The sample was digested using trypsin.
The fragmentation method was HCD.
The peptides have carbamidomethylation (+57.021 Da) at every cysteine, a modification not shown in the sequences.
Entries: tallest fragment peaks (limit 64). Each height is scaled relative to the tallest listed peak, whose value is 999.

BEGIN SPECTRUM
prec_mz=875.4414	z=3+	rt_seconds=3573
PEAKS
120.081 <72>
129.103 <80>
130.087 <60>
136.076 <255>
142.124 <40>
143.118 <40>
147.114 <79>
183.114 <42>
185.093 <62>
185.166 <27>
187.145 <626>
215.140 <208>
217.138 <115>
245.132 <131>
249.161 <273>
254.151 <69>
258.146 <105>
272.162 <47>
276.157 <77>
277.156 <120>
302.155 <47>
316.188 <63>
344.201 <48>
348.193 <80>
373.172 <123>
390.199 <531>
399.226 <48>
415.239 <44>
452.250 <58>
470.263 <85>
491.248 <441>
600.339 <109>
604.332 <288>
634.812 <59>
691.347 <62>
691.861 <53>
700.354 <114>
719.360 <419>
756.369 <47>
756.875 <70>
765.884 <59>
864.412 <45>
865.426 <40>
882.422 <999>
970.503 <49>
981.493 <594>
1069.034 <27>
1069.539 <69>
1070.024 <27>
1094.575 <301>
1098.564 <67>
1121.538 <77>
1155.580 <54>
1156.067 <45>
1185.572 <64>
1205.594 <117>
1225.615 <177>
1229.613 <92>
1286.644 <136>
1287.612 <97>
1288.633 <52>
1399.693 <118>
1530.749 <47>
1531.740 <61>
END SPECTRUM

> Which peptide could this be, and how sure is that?
TITTAYYRGAMGIMLVYDITNEK
Reliability: 99%
Lower-ranked matches: none

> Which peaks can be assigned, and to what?
y1+	147.114
y2+	276.157
y3+	390.199
y4+	491.248
y5+	604.332
y6+	719.360
y7+	882.422
y8+	981.493
y9+	1094.575
y10+	1225.615
y18++	1069.034
y21++	1205.594
b2+	215.140
b3+	316.188
b8+	970.503
b10+	1098.564
b11+	1229.613
b13++	700.354
b14+	1530.749
b14++	765.884
y1-H2O+	129.103
y1-NH3+	130.087
y2-H2O+	258.146
y3-NH3+	373.172
y7-H2O+	864.412
b4-H2O+	399.226
b5-H2O+	470.263
b12-H2O++	634.812
b13-H2O++	691.347
b14-H2O++	756.875
a2+	187.145
IM-CO internal	217.138
IM internal	245.132
MGI internal	302.155
MLV internal	344.201
GIML internal	415.239
imm. Y	136.076
b14+ isotope	1531.740

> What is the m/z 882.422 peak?
The signal at m/z 882.422 is annotated y7+: the last 7 residues (YDITNEK), charge 1+.

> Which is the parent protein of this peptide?
Ras-related protein Rab-8A (RAB8A, P61006), residues 72 to 94; number of other genes with the same peptide: 1.

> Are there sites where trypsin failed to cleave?
1 skipped, after R8.